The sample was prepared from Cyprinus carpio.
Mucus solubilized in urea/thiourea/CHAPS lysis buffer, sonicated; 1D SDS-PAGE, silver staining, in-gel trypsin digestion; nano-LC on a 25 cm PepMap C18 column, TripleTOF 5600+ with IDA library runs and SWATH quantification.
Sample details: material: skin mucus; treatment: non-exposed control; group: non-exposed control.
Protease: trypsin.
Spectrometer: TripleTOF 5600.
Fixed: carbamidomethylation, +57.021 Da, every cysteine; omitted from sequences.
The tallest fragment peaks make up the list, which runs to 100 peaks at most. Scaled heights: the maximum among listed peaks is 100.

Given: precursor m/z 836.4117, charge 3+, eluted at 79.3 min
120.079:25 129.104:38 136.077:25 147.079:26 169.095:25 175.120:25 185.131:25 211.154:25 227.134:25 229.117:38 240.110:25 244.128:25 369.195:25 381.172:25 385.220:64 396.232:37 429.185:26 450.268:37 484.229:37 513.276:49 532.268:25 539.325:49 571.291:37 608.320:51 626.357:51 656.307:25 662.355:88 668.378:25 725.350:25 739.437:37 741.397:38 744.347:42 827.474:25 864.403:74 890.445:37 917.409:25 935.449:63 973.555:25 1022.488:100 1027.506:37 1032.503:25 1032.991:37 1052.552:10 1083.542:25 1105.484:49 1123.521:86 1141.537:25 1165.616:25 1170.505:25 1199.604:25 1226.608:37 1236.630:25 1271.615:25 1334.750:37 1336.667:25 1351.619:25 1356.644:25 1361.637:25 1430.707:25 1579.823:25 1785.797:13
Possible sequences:
#1 ALEAGALLGCSIDITSASDSEAVTR: 99%
Mods: only the fixed ones
Elemental formula: C103H175N29O41S
Calculated monoisotopic mass: 2506.2221 Da
Share of listed intensity explained: 32%
Precursor neutral mass: 2506.213 Da
Order not fixed by the main ion series: A1-L2, E3-A6, G9-I12, S18-D19, S20-T24
Interpreted peaks: y1 (175.120), b2 (185.131), b6 (513.276), b7 (626.357), y6 (662.355), b8 (739.437), y8 (864.403), y9 (935.449), y10 (1022.488), y11 (1123.521), y12 (1236.630), b13 (1271.615), y13 (1351.619)